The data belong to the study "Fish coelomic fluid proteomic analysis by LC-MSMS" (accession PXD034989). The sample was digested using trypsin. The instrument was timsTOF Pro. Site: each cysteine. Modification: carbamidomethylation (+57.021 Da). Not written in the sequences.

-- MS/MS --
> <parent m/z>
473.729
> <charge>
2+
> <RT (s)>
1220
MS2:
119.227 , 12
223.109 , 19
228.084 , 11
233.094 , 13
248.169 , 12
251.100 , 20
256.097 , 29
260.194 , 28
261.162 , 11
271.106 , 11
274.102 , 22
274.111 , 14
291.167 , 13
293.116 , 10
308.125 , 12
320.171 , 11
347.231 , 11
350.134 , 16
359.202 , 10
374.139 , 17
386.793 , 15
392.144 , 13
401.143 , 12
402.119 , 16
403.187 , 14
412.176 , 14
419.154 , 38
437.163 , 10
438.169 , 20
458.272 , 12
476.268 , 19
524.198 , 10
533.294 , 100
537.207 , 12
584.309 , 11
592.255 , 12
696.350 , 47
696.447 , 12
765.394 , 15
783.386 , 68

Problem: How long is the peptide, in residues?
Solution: 8 residues in total.

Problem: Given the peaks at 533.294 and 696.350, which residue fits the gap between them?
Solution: The gap amounts to 163.056; the matching residue is tyrosine (Y) at residue mass 163.063.

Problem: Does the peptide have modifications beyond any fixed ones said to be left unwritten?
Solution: Nope.

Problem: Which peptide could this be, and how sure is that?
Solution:
#1 YSYGESIK (prob. 99%)

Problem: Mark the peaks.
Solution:
y2: 260.194
y3: 347.231
y4: 476.268
y5: 533.294
y6: 696.350
y7: 783.386
b2: 251.100
b2-H2O: 233.094
a2: 223.109
internal-GES: 274.102
internal-YGE: 350.134
internal-SYGE: 437.163

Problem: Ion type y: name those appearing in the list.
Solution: y2, y3, y4, y5, y6 and y7.

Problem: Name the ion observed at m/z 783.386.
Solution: The ion y7 accounts for m/z 783.386: the last 7 residues (SYGESIK), charge 1+.

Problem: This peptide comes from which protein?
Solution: Complement 4B (Chido blood group) (LOC110506677, A0A8K9V0M4, Oncorhynchus mykiss), residues 254 to 261 (shared; other genes: 10).

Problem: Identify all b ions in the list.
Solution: b2.